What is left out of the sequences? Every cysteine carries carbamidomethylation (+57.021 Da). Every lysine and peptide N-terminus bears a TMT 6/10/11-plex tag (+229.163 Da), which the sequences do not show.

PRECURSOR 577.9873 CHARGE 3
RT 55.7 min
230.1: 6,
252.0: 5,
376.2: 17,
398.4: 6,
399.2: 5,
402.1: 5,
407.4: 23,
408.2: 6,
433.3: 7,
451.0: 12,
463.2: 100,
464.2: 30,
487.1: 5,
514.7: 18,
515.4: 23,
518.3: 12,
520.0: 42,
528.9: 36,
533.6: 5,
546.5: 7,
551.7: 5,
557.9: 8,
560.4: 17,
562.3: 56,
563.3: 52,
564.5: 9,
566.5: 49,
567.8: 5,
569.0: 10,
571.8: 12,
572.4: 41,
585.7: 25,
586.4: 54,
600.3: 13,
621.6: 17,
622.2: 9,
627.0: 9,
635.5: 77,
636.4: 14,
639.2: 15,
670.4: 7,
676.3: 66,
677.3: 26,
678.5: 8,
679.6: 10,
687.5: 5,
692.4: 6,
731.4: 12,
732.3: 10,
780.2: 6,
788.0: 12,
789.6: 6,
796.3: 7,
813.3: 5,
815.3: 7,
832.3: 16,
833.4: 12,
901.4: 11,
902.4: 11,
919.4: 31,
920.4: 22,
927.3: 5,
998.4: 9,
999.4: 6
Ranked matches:
1) EQLMTSHNVSK [almost certain]
PTMs: only the fixed ones
Chemical formula: C68[13C]8H128N18[15N]2O23S
Theoretical neutral mass: 1730.9391 Da
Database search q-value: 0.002
Protein match: Secretagogin (Scgn, Q91WD9)
Protein positions: 64-74
Observed mass: 1730.940 Da
Fragment ions: 376.2 [y_1], 407.4 [y_5++], 451.0 [y_6++], 463.2 [y_2], 464.2 [y_2 isotope], 487.1 [b_2], 528.9 [b_7++], 557.9 [y_8-H2O++], 562.3 [y_3], 566.5 [y_8++], 585.7 [b_8++], 600.3 [b_3], 635.5 [b_9++], 676.3 [y_4], 677.3 [y_4 isotope], 687.5 [y_10++], 731.4 [b_4], 813.3 [y_5], 832.3 [b_5], 901.4 [b_6-H2O], 919.4 [b_6], 920.4 [b_6 isotope]

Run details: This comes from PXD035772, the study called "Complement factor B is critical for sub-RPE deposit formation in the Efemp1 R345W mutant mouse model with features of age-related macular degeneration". Species of origin: Mus musculus. Digestion enzyme: trypsin. MS2 spectra: CID, acquired on Orbitrap Fusion Lumos. Fragment m/z values are accurate only to about 0.5.